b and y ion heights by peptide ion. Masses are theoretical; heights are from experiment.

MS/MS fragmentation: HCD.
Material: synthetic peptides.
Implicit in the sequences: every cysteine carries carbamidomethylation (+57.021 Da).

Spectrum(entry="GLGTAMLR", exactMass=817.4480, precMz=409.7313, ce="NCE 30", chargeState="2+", data=[(171.1128, 170, "b2"), (175.1190, 183, "y1"), (228.1343, 50, "b3"), (288.2030, 55, "y2"), (419.2435, 102, "y3"), (490.2806, 229, "y4"), (591.3283, 111, "y5"), (648.3497, 1000, "y6")])

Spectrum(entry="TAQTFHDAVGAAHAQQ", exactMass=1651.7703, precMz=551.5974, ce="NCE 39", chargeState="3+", data=[(147.0764, 732, "y1"), (173.0921, 1000, "b2"), (275.1350, 167, "y2"), (301.1506, 177, "b3"), (346.1721, 93, "y3"), (402.1983, 43, "b4"), (483.2310, 447, "y4"), (484.2332, 111, "y10²⁺"), (486.2327, 63, "b9²⁺"), (552.7627, 140, "y11²⁺"), (554.2681, 284, "y5"), (625.3052, 115, "y6"), (626.2969, 52, "y12²⁺"), (654.3100, 48, "b13²⁺"), (682.3267, 688, "y7"), (781.3951, 231, "y8"), (801.3526, 180, "b7"), (852.4323, 206, "y9"), (872.3897, 139, "b8"), (967.4592, 262, "y10"), (1099.5167, 55, "b11"), (1104.5181, 115, "y11")])

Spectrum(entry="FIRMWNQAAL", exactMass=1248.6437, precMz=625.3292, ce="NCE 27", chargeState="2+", data=[(132.1019, 354, "y1"), (203.1390, 467, "y2"), (417.2609, 111, "b3"), (424.7154, 223, "b6²⁺"), (488.7447, 883, "b7²⁺"), (524.2633, 694, "b8²⁺"), (548.3013, 86, "b4"), (559.7819, 158, "b9²⁺"), (734.3807, 255, "b5"), (848.4236, 399, "b6"), (976.4822, 564, "b7"), (989.4985, 201, "y8"), (1047.5193, 1000, "b8"), (1118.5564, 305, "b9")])

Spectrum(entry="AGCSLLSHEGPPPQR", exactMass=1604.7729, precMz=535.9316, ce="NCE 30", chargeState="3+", data=[(129.0659, 221, "b2"), (175.1190, 161, "y1"), (289.0965, 221, "b3"), (297.6715, 128, "y5²⁺"), (400.2303, 137, "y3"), (459.2330, 352, "y8²⁺"), (497.2831, 337, "y4"), (502.7491, 436, "y9²⁺"), (559.2911, 522, "y10²⁺"), (594.3358, 356, "y5"), (615.8331, 486, "y11²⁺"), (651.3573, 665, "y6"), (659.3491, 1000, "y12²⁺"), (739.3644, 347, "y13²⁺"), (767.8752, 351, "y14²⁺"), (780.3999, 323, "y7"), (917.4588, 162, "y8"), (1004.4908, 164, "y9"), (1012.4517, 29, "b10"), (1117.5748, 35, "y10")])

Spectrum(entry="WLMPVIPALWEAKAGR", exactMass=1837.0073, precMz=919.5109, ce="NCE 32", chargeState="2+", data=[(175.1190, 105, "y1"), (300.1707, 472, "b2"), (303.1775, 22, "y3"), (431.2112, 55, "b3"), (431.2725, 17, "y4"), (465.7614, 12, "y8²⁺"), (502.3096, 53, "y5"), (549.8063, 183, "y10²⁺"), (606.3484, 70, "y11²⁺"), (627.3323, 38, "b5"), (631.3522, 50, "y6"), (704.4090, 105, "y13²⁺"), (740.4164, 24, "b6"), (769.9292, 53, "y14²⁺"), (817.4315, 74, "y7"), (930.5156, 42, "y8"), (1001.5527, 36, "y9"), (1098.6055, 1000, "y10"), (1211.6896, 116, "y11"), (1310.7579, 40, "y12"), (1407.8107, 495, "y13"), (1538.8512, 81, "y14")])

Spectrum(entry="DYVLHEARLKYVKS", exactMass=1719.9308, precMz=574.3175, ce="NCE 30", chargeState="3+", data=[(106.0499, 65, "y1"), (234.1448, 267, "y2"), (279.0975, 1000, "b2"), (333.2133, 49, "y3"), (378.1660, 402, "b3"), (447.2820, 29, "y7²⁺"), (482.8005, 127, "y8²⁺"), (491.2500, 31, "b4"), (492.7485, 26, "b8²⁺"), (496.2766, 47, "y4"), (547.3218, 153, "y9²⁺"), (549.2905, 8, "b9²⁺"), (613.3380, 69, "b10²⁺"), (615.8513, 677, "y10²⁺"), (624.3715, 12, "y5"), (628.3090, 36, "b5"), (672.3933, 754, "y11²⁺"), (694.8697, 91, "b11²⁺"), (721.9276, 542, "y12²⁺"), (737.4556, 12, "y6"), (744.4039, 158, "b12²⁺"), (757.3515, 40, "b6"), (803.4592, 9, "y13²⁺"), (808.4514, 40, "b13²⁺"), (828.3887, 13, "b7"), (964.5938, 13, "y8"), (1093.6365, 29, "y9"), (1230.6953, 6, "y10")])